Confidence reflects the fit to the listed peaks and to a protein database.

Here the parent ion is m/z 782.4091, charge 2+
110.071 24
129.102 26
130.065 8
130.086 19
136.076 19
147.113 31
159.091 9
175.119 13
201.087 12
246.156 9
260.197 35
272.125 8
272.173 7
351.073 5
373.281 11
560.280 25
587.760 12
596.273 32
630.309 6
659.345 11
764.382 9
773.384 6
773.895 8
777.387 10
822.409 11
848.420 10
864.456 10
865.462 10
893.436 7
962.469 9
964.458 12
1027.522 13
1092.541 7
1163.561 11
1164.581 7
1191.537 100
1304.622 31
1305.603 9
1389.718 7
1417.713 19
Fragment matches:
147.113  y1
260.197  y2
373.281  y3
777.387  b6
848.420  b7
962.469  b8
1191.537  b10
596.273  b10 2+
1304.622  b11
1417.713  b12
129.102  y1-H2O
130.086  y1-NH3
587.760  b10-NH3 2+
1389.718  a12
773.895  prec-NH3 2+
201.087  internal-EA
136.076  imm. Y
Possible sequences:
1. YSLRQEANNDILK - 99%
Modified residues: none; Elemental formula: C67H110N20O23; Calculated monoisotopic mass: 1562.8053 Da; Precursor error: -1.0 ppm; Backbone bonds with an ion: 6 of 12; Order taken from the database: Y1-E6, N9-D10

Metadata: Proteins were proteolysed with trypsin. The measurements used Q Exactive HF as the mass spectrometer and HCD for fragmentation.